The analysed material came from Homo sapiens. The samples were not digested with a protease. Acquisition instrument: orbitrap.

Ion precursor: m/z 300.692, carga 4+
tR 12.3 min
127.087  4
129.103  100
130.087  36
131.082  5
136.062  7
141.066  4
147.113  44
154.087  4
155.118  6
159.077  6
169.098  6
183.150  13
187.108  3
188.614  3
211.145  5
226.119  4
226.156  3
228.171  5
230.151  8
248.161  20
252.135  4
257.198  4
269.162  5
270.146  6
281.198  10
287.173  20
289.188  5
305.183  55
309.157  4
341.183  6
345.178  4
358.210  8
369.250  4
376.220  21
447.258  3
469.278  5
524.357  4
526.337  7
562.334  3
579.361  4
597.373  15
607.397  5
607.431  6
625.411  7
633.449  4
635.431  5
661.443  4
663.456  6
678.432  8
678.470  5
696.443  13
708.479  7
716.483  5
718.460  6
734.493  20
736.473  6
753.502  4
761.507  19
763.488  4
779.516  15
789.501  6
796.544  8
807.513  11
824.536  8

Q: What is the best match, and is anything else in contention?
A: KVKKPATAAGTK
Probability: 99%

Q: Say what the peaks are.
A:
129.10 → y1-H2O
130.09 → y1-NH3
147.11 → y1
188.61 → y4++
211.15 → b2-NH3
228.17 → b2
230.15 → y2-H2O
248.16 → y2
252.14 → PAT-H2O internal
270.15 → PAT internal
287.17 → y3-H2O
305.18 → y3
341.18 → PATA internal
358.21 → y4-H2O
376.22 → y4
447.26 → y5
635.43 → b6-NH3
736.47 → b7-NH3
753.50 → b7
796.54 → a8
807.51 → b8-NH3
824.54 → b8

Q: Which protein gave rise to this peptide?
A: Histone H1.3 (H1-3, P16402), residues 158 to 169.